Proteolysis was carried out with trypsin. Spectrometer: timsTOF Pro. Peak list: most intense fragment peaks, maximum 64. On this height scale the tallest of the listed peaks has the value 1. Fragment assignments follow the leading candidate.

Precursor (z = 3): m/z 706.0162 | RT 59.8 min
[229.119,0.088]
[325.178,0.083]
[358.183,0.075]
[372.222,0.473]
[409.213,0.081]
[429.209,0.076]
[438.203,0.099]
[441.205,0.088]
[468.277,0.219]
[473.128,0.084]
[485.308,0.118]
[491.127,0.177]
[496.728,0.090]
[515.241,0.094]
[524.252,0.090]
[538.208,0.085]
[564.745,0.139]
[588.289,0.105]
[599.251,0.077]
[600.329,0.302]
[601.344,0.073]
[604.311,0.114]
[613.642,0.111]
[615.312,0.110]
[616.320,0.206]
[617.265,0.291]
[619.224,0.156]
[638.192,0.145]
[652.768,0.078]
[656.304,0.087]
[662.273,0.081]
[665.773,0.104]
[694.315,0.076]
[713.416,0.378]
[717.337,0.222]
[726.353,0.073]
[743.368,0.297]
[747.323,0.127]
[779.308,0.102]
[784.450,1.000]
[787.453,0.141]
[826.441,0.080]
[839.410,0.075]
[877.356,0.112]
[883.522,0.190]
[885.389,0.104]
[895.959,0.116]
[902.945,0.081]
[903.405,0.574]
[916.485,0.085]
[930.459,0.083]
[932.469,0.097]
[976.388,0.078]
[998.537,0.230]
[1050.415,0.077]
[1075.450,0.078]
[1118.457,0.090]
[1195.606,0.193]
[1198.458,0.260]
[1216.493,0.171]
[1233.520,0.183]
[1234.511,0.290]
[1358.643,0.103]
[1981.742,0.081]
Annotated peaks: int(ID) (229.119) | y3 (372.222) | b5 (468.277) | y4 (485.308) | y5 (600.329) | b6 (615.312) | y6 (713.416) | b7-NH3 (726.353) | b7 (743.368) | y7 (784.450) | y8 (883.522) | b8-H2O (885.389) | b8 (903.405) | y9 (998.537) | y11-H2O (1195.606) | b11-NH3 (1216.493) | b11 (1233.520)
Best hit: VGTPLM(ox)QC(cam)SQDVAIDLPQK 99%
Formula: C89H150N24O31S2 | Calculated mass: 2115.0340 Da | Explained intensity: 47% | Residues whose order the peaks leave open: V1-L5, S9-Q10, P17-K19